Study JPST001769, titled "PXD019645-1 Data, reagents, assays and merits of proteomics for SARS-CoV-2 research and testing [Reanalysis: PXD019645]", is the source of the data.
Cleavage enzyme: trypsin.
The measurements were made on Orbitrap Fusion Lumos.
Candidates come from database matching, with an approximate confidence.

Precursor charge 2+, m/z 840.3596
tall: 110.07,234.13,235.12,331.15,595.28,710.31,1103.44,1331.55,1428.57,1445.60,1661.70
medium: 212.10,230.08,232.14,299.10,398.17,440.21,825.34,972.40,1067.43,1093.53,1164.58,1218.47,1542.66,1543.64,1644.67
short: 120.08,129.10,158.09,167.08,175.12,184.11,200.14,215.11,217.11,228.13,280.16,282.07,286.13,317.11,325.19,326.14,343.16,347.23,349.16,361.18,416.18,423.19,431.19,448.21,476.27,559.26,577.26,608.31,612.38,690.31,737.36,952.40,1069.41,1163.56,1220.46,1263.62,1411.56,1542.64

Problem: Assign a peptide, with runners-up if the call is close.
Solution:
1. HPNLDMFDDFSEGR: 0.99

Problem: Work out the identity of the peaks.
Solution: 110.07 -> imm. H | 120.08 -> imm. F | 158.09 -> y(1)-NH3 | 175.12 -> y(1) | 184.11 -> int. PN-CO | 200.14 -> int. NL-CO | 212.10 -> int. PN | 215.11 -> y(2)-NH3 | 217.11 -> b(2)-H2O | 228.13 -> int. NL | 232.14 -> y(2) | 235.12 -> b(2) | 325.19 -> int. PNL | 331.15 -> b(3)-H2O | 343.16 -> int. NLD | 349.16 -> b(3) | 361.18 -> y(3) | 431.19 -> y(4)-NH3 | 440.21 -> int. PNLD | 448.21 -> y(4) | 559.26 -> b(5)-H2O | 595.28 -> y(5) | 690.31 -> b(6)-H2O | 710.31 -> y(6) | 825.34 -> y(7) | 952.40 -> b(8)-H2O | 972.40 -> y(8) | 1067.43 -> b(9)-H2O | 1103.44 -> y(9) | 1218.47 -> y(10) | 1331.55 -> y(11) | 1428.57 -> y(12)-NH3 | 1445.60 -> y(12) | 1542.66 -> y(13)